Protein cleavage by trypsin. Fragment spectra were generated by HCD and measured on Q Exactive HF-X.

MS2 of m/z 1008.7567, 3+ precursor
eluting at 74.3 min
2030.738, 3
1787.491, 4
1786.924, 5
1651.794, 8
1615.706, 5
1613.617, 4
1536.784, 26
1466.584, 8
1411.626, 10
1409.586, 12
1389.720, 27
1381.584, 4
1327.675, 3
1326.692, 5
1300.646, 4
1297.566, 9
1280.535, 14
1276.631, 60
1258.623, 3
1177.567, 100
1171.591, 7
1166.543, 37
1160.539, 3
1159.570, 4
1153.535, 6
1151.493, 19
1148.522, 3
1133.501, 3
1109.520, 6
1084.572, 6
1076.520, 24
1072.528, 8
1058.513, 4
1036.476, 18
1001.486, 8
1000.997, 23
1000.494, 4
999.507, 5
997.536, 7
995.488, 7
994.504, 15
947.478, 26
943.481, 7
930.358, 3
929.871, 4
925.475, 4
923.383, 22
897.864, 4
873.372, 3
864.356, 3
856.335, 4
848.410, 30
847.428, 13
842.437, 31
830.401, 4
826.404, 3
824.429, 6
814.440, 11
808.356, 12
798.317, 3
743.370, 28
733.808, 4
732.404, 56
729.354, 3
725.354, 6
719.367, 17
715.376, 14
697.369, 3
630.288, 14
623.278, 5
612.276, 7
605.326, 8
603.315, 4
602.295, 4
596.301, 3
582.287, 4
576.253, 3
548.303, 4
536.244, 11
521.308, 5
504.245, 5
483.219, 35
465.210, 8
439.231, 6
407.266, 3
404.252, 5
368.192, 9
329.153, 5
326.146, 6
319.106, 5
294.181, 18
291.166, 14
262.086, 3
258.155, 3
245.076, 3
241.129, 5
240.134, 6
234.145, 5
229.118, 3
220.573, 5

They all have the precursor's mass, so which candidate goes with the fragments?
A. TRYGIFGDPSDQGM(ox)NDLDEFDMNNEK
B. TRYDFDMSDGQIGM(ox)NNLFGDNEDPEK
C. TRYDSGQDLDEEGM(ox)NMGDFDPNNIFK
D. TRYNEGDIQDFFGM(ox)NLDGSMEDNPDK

TRYDSGQDLDEEGM(ox)NMGDFDPNNIFK (C). b and y ions matched to peaks: 2 for A, 2 for B, 27 for C and 1 for D.

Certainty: 98%
Peak labels: {"294.181": "y2", "407.266": "y3", "521.308": "y4", "732.404": "y6", "847.428": "y7", "994.504": "y8", "1109.520": "y9", "1166.543": "y10", "1297.566": "y11", "1411.626": "y12", "1615.706": "y14", "258.155": "b2", "536.244": "b4", "623.278": "b5", "808.356": "b7", "923.383": "b8", "1036.476": "b9", "1151.493": "b10", "576.253": "b10^2", "1280.535": "b11", "1409.586": "b12", "1466.584": "b13", "733.808": "b13^2", "1613.617": "b14", "864.356": "b15^2", "929.871": "b16^2", "2030.738": "b18", "715.376": "y6-17", "830.401": "y7-17", "1148.522": "y10-18", "241.129": "b2-17", "1133.501": "b10-18", "798.317": "b14-18^2", "1381.584": "a12", "319.106": "internal-GM(ox)N", "326.146": "internal-PNN", "439.231": "internal-PNNI"}